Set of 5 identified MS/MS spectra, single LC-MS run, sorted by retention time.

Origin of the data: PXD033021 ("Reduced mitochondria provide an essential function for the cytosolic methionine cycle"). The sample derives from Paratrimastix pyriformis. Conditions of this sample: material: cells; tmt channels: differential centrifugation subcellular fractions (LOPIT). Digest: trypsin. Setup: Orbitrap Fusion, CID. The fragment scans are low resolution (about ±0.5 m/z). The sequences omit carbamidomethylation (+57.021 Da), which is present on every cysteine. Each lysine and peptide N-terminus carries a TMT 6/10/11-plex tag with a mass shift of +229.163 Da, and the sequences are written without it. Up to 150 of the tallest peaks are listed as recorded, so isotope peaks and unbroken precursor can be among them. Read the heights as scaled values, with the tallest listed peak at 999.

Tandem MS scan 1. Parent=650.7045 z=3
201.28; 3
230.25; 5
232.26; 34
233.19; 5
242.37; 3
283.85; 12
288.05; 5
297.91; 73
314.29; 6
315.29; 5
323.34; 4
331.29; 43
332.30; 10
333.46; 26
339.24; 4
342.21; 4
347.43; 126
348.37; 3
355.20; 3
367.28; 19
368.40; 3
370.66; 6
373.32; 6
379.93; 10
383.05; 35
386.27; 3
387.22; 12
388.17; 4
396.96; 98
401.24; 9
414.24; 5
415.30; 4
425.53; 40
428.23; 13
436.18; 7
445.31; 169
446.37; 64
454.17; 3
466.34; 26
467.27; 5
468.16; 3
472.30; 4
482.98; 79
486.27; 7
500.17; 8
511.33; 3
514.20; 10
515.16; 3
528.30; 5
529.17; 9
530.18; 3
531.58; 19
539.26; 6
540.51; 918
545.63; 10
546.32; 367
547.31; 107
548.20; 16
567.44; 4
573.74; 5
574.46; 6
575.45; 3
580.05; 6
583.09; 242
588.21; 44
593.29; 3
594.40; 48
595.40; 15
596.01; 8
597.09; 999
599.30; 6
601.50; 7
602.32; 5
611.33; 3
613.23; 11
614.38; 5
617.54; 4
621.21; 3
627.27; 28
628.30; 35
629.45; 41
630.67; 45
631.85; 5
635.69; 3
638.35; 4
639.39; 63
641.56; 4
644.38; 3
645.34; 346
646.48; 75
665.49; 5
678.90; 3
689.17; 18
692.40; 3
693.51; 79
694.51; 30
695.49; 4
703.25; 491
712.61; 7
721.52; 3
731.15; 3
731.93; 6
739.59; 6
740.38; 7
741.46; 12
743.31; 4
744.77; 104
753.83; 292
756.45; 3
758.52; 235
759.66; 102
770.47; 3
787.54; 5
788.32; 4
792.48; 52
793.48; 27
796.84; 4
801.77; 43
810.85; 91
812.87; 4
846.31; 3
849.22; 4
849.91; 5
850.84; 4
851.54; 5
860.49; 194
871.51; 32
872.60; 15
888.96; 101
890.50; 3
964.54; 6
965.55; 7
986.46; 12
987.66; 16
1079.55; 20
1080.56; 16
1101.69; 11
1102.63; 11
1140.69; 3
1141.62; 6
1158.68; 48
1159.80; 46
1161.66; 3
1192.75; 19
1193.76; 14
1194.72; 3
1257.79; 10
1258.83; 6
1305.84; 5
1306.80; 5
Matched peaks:
232.26	y_2
331.29	y_3
445.31	y_4
546.32	y_5
645.34	y_6
758.52	y_7
871.51	y_8
1158.68	y_11
629.45	y_12^2
466.34	b_2
594.40	b_3
297.91	b_3^2
693.51	b_4
347.43	b_4^2
396.96	b_5^2
425.53	b_6^2
482.98	b_7^2
1079.55	b_8
540.51	b_8^2
597.09	b_9^2
703.25	b_11^2
753.83	b_12^2
810.85	b_13^2
888.96	b_15^2
628.30	y_6-NH3
744.77	b_12-H2O^2 or b_12-NH3^2
446.37	y_4 isotope
467.27	b_2 isotope
547.31	y_5 isotope
595.40	b_3 isotope
646.48	y_6 isotope
694.51	b_4 isotope
759.66	y_7 isotope
872.60	y_8 isotope
1080.56	b_8 isotope
Match: HVQVVGDDLLVTNVGR, probability 0.99
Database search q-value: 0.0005 | Protein: phosphopyruvate hydratase (PAPYR_1396, A0SNX4) | Measured neutral mass: 1949.092 Da

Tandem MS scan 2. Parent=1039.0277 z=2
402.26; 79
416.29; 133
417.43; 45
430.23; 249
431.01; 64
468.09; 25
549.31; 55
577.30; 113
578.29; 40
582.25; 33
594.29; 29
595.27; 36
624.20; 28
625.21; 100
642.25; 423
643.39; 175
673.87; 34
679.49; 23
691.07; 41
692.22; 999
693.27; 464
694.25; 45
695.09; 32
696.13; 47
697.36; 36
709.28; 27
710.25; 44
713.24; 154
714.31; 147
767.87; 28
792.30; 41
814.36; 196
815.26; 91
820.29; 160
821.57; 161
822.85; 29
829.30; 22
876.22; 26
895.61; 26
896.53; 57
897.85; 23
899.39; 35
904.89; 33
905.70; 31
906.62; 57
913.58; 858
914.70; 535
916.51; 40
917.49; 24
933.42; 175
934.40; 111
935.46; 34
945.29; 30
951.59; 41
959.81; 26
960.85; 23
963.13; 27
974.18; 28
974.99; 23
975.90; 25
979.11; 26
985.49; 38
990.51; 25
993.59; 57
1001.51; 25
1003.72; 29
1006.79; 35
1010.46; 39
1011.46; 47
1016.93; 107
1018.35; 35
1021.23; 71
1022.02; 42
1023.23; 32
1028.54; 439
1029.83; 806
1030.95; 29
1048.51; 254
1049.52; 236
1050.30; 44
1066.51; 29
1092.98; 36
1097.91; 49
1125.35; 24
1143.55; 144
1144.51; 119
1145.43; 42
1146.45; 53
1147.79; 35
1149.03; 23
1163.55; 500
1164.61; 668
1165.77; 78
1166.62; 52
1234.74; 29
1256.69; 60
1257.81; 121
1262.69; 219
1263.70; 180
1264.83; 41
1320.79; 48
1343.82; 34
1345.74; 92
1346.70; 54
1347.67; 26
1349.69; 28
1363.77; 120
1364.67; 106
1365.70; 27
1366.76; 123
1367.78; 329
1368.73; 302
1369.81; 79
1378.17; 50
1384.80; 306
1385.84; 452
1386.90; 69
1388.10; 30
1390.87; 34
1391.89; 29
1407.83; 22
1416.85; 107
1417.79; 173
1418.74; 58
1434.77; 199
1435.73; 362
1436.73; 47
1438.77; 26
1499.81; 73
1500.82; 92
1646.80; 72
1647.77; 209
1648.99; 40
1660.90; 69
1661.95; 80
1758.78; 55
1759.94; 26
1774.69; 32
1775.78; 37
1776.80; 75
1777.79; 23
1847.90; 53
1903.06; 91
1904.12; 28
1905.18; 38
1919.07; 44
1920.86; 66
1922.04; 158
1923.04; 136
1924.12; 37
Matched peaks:
416.29	y_3
642.25	y_5
713.24	y_6
814.36	y_7
913.58	y_8
1028.54	y_9
1143.55	y_10
1256.69	y_11
1384.80	y_12
1499.81	y_13
1646.80	y_14
430.23	b_2
577.30	b_3
692.22	b_4
820.29	b_5
933.42	b_6
1048.51	b_7
1163.55	b_8
1262.69	b_9
1363.77	b_10
1434.77	b_11
1660.90	b_13
625.21	y_5-NH3
896.53	y_8-NH3
1010.46	y_9-H2O
1366.76	y_12-H2O
1758.78	y_15-NH3
916.51	b_6-NH3
1146.45	b_8-NH3
1345.74	b_10-H2O
1416.85	b_11-H2O
1417.79	b_11-NH3
402.26	a_2
549.31	a_3
1029.83	precursor-H2O^2
417.43	y_3 isotope
578.29	b_3 isotope
643.39	y_5 isotope
693.27	b_4 isotope
815.26	y_7 isotope
914.70	y_8 isotope
917.49	b_6-NH3 isotope
934.40	b_6 isotope
1144.51	y_10 isotope
1263.70	b_9 isotope
1364.67	b_10 isotope
1418.74	b_11-NH3 isotope
1661.95	b_13 isotope
1759.94	y_15-NH3 isotope
Match: AEFDQLDDVTAPEIQR as its M+1 isotope, probability 0.99
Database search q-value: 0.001 | Protein: ATP-dependent RNA helicase TDRD9 (PAPYR_10848, A0ABQ8U524) | Measured neutral mass: 2076.041 Da (M+1 peak)

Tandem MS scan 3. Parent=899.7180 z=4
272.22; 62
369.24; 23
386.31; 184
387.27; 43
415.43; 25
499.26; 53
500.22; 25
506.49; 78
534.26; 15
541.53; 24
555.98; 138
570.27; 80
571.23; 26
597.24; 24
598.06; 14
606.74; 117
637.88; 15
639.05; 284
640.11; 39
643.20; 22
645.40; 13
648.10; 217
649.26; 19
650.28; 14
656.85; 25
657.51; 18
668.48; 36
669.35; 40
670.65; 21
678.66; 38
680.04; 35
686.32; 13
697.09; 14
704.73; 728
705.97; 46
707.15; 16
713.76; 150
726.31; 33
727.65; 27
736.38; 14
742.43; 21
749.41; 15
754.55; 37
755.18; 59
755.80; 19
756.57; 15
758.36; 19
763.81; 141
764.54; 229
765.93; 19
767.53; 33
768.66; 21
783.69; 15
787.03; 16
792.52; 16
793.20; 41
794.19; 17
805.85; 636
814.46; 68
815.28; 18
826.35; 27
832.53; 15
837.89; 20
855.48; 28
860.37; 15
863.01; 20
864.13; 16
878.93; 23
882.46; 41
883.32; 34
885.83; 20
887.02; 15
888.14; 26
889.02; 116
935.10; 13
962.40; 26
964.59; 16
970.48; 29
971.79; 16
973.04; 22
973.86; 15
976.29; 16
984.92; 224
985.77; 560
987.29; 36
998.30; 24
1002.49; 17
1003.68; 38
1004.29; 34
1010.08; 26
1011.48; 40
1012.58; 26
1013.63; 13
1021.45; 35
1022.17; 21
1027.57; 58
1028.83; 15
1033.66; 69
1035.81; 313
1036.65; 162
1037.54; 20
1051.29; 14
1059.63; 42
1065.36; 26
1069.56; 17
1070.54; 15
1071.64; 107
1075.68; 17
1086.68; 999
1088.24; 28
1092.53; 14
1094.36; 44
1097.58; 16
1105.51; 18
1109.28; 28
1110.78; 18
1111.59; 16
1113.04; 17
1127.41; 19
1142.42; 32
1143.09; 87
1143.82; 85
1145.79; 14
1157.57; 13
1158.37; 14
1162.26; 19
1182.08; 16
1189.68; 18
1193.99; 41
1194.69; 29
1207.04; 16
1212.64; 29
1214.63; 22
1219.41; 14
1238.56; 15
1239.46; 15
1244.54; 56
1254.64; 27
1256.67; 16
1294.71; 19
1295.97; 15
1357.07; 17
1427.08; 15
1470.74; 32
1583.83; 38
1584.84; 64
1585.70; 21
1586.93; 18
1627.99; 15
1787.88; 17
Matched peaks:
272.22	y_2
386.31	y_3
499.26	y_4
570.27	y_5
669.35	y_6
855.48	y_8
984.92	y_19^2
1142.42	y_22^2
415.43	b_2
668.48	b_5
767.53	b_6
1011.48	b_8
555.98	b_9^2
606.74	b_10^2
713.76	b_12^2
369.24	y_3-NH3
1194.69	b_10-NH3
571.23	y_5 isotope
768.66	b_6 isotope
1012.58	b_8 isotope
Match: ANPGVVDEVTTITTPGECIGAVVTEEGVAINPR as its M+1 isotope, probability 0.90
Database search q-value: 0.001 | Protein: Citrate lyase alpha chain (PAPYR_9652, A0ABQ8U7X2) | Measured neutral mass: 3594.843 Da (M+1 peak)

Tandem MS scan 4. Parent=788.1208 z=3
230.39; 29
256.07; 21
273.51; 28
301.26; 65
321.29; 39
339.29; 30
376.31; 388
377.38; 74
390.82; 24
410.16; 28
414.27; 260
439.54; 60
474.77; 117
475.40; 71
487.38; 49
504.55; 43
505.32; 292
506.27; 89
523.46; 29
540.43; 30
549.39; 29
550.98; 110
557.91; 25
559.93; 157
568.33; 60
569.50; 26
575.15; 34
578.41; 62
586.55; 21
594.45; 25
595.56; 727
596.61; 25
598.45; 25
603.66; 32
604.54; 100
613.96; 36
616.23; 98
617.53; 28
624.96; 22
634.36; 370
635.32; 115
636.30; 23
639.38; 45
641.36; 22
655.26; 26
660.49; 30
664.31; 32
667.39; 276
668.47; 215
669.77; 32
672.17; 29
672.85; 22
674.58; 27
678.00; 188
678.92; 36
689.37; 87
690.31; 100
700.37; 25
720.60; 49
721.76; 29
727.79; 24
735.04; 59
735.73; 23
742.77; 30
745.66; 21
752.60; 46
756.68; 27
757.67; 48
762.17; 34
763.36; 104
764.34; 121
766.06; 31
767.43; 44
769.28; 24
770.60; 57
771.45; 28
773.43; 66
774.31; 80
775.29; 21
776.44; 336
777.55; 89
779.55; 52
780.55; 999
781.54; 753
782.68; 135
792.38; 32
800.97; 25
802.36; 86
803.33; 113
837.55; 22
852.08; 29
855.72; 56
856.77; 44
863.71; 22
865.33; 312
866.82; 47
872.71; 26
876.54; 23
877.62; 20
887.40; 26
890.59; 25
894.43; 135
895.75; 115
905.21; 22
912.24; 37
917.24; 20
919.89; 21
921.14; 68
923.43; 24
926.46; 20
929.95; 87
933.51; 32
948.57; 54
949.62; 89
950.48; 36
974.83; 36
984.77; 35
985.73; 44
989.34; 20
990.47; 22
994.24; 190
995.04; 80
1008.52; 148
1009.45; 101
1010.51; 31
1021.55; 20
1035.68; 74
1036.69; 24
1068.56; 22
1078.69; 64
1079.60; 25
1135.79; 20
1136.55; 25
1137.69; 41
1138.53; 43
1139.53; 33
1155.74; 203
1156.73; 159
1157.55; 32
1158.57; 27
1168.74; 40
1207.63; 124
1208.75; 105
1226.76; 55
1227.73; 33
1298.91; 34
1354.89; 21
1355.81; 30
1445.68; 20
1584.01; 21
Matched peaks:
376.31	y_1
505.32	y_2
634.36	y_3
894.43	y_5
1008.52	y_6
1155.74	y_7
664.31	y_9^2
926.46	y_15^2
301.26	b_1
414.27	b_2
568.33	b_4
667.39	b_5
780.55	b_6
948.57	b_8
474.77	b_8^2
1035.68	b_9
1207.63	b_11
604.54	b_11^2
678.00	b_12^2
865.33	b_15^2
929.95	b_16^2
994.24	b_17^2
763.36	y_4-H2O
764.34	y_4-NH3
876.54	y_5-H2O
559.93	b_10-H2O^2
595.56	b_11-H2O^2
377.38	y_1 isotope
506.27	y_2 isotope
569.50	b_4 isotope
635.32	y_3 isotope
1009.45	y_6 isotope
1036.69	b_9 isotope
1156.73	y_7 isotope
1208.75	b_11 isotope
Match: ALPGVIPASTAFNLFEQ(deam)K, probability 0.98
Protein: Citrate lyase alpha chain (PAPYR_9652, A0ABQ8U7X2) | Measured neutral mass: 2361.341 Da

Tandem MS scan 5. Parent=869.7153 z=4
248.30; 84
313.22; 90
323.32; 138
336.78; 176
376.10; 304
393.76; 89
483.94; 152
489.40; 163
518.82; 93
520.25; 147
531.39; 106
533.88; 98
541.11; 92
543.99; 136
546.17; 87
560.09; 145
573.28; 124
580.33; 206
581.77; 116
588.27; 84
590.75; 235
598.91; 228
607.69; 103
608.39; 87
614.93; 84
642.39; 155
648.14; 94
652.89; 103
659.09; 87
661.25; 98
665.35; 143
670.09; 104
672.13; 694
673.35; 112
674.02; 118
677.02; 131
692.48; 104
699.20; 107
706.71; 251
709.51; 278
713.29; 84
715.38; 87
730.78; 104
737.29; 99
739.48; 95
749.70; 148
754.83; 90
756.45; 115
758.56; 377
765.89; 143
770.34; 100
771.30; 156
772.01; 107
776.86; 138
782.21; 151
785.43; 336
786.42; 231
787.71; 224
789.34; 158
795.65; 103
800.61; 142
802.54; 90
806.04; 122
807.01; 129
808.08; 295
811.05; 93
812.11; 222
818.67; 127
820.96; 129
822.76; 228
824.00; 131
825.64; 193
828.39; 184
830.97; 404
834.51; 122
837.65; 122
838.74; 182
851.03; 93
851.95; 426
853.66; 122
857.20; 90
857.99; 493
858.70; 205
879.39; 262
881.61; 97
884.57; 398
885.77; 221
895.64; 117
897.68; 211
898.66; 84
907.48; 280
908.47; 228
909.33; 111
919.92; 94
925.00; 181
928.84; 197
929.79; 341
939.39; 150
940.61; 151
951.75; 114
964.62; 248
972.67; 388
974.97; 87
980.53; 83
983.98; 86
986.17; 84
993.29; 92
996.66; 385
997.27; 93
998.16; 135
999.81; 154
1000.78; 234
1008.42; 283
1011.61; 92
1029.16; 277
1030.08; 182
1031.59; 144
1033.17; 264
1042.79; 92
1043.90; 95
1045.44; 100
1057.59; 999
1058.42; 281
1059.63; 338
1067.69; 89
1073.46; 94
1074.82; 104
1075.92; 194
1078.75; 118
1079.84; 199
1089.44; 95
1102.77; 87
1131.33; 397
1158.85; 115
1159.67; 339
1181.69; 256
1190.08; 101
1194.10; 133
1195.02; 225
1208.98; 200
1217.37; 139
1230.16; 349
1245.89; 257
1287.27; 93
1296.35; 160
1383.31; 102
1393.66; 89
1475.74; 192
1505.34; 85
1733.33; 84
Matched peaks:
376.10	y_1
489.40	y_2
879.39	y_6
907.48	y_14^2
573.28	b_4
672.13	b_5
785.43	b_6
884.57	b_7
830.97	b_15^2
1194.10	b_21^2
Match: TGANVIVTGATFGEIAEHFIEAHGMMAIK as its M+2 isotope, probability 0.99
Protein: CCT-theta (PAPYR_2880, A0ABQ8UNA1) | Measured neutral mass: 3474.832 Da (M+2 peak)